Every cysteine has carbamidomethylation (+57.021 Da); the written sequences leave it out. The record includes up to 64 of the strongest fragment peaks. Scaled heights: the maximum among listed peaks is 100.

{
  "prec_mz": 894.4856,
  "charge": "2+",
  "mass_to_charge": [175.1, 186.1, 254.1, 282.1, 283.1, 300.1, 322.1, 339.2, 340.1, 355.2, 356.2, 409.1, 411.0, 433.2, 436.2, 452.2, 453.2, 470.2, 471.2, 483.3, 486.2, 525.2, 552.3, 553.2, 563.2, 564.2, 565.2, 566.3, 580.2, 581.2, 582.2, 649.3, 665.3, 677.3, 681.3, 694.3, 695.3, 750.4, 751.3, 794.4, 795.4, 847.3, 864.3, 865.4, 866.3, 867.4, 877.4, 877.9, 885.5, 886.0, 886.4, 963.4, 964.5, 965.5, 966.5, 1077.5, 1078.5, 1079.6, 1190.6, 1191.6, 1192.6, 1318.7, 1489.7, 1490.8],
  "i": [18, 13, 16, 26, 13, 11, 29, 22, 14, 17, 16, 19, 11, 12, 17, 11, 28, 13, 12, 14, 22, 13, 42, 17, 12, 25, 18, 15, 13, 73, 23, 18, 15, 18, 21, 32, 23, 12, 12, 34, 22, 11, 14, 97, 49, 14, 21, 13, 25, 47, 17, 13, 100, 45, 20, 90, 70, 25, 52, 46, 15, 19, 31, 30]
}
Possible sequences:
- QGIGNQLLVALETEFR [99%]
Mass error: -0.6 ppm | Explained intensity: 68% | Bonds covered: 13 of 15 | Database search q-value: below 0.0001 | Protein match: GCN5-related N-acetyltransferase (Tery_0901, Q117M2) | Protein positions: 82-97 | Species: Trichodesmium erythraeum | Residues the ladder does not order: Q1-G2, T13-E14
Fragment ions: y1 175.1; y2 322.1; y4 552.3; y5 681.3; y6 794.4; y7 865.4; y8 964.5; y9 1077.5; y10 1190.6; y11 1318.7; y13 1489.7; b2 186.1; b4 356.2; b5 470.2; y3-H2O 433.2; y7-H2O 847.3; b3-NH3 282.1; b4-NH3 339.2; b5-H2O 452.2; b5-NH3 453.2; b6-H2O 580.2; b6-NH3 581.2; b7-NH3 694.3; precursor-H2O 2+ 885.5; y4 M+1 553.2; b6-NH3 M+1 582.2; y6 M+1 795.4; y7 M+1 866.3; y8 M+1 965.5; y9 M+1 1078.5; y10 M+1 1191.6; y13 M+1 1490.8

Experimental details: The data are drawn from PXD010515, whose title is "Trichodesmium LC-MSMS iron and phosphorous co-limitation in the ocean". The sample originates from Trichodesmium erythraeum IMS101. Sample details: strain: IMS101. Digestion protease: trypsin. Acquisition was done on Orbitrap Fusion. Low-resolution MS/MS; allow 0.5 m/z on fragment masses.